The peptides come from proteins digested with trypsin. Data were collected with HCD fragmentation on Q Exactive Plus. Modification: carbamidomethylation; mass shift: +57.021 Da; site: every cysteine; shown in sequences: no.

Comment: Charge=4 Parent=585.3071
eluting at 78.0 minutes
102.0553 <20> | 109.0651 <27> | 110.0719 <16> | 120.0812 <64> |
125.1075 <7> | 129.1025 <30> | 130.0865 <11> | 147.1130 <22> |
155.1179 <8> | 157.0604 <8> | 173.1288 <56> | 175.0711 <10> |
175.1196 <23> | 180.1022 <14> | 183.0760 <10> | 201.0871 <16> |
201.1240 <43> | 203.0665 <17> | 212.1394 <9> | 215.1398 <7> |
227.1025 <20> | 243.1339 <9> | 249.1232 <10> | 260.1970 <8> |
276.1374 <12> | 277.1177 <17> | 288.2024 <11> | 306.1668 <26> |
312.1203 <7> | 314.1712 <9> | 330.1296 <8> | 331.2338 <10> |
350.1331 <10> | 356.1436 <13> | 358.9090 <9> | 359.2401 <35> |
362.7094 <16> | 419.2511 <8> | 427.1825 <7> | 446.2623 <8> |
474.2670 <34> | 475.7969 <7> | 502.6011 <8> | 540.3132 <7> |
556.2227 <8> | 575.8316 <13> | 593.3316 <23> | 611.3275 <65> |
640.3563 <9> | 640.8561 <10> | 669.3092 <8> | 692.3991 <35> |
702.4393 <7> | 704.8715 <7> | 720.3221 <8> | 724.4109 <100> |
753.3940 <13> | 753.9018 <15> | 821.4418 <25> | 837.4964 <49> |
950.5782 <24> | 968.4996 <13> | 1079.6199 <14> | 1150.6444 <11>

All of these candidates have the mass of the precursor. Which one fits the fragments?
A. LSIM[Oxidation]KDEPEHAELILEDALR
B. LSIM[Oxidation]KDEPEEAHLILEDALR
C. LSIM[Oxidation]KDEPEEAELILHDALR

C.

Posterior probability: 0.99
Annotated peaks: [(175.12, "y1"), (288.20, "y2"), (359.24, "y3"), (474.27, "y4"), (611.33, "y5"), (306.17, "y5++"), (724.41, "y6"), (362.71, "y6++"), (837.50, "y7"), (419.25, "y7++"), (950.58, "y8"), (475.80, "y8++"), (1079.62, "y9"), (540.31, "y9++"), (1150.64, "y10"), (575.83, "y10++"), (640.36, "y11++"), (704.87, "y12++"), (753.39, "y13++"), (502.60, "y13+++"), (201.12, "b2"), (173.13, "a2"), (183.08, "internal EA-H2O"), (201.09, "internal EA"), (215.14, "internal EL-CO"), (227.10, "internal EP"), (243.13, "internal EL"), (276.14, "internal M[Oxidation]K"), (312.12, "internal EEA-H2O"), (314.17, "internal AEL"), (330.13, "internal EEA"), (356.14, "internal EPE"), (427.18, "internal PEEA"), (556.22, "internal PEEAE"), (669.31, "internal PEEAEL"), (102.06, "imm(E)"), (110.07, "imm(H)"), (640.86, "y11++ 13C"), (753.90, "y13++ 13C")]